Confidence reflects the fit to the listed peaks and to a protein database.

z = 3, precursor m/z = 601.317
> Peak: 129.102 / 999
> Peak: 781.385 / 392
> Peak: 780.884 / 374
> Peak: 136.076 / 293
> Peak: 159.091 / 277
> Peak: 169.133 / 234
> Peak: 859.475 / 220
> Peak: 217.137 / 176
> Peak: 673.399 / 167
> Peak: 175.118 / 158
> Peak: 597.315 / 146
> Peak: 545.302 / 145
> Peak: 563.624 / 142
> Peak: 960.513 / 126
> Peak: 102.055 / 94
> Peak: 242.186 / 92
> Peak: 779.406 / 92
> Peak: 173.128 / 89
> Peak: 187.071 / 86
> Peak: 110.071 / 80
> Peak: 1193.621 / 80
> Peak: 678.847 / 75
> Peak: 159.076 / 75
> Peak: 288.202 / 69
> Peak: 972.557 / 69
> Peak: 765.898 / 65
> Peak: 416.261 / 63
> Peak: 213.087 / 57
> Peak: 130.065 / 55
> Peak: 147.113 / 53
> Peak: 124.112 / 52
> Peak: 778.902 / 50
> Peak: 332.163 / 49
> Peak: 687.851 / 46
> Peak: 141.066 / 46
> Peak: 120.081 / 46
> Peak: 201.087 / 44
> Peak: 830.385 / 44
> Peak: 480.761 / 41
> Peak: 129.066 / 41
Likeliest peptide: LKGESDAEIWKEQIR
Confidence: 99%
PTMs: none
Molecular formula: C79H128N22O26
Theoretical neutral mass: 1800.9370 Da
From protein: Major antigen (Bma-lfi-1.2, A0A4E9EQ38)
Protein's organism: Brugia malayi
Peak annotations: 102.055 imm E, 159.091 imm W, 175.118 y1, 242.186 b2, 288.202 y2, 416.261 y3, 545.302 y4, 563.624 y14 3+, 673.399 y5, 678.847 y11-H2O 2+, 687.851 y11 2+, 780.884 y13 2+, 781.385 y13 2+ isotope, 830.385 b8, 859.475 y6, 972.557 y7

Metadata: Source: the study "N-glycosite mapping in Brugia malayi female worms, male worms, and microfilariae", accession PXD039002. Sample organism: Brugia malayi. Conditions of this sample: material: whole worms; time: adult male; treatment: PNGase F deglycosylation in 18O water; extract: total tryptic peptides (no enrichment). Proteins were cut into peptides with trypsin. Instrument | Q Exactive.